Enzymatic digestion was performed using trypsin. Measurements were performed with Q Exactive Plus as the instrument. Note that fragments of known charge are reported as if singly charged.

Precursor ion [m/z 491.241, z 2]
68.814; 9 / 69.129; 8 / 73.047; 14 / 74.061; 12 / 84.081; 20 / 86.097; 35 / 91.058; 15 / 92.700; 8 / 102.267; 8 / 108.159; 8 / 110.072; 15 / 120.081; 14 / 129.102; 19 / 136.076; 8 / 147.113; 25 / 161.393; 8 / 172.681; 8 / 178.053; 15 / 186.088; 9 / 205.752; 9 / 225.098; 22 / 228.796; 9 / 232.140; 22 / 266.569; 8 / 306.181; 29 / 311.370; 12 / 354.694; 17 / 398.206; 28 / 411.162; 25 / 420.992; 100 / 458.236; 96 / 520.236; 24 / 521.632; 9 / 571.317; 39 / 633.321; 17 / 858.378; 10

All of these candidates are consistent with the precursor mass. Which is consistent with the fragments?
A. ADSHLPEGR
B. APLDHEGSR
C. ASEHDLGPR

A, ADSHLPEGR.

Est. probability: 0.99
What each peak is: imm(L/I) 86.097, imm(H) 110.072, y2 232.140, y6^2 354.694, y7^2 398.206, b4 411.162, y4 458.236, y5 571.317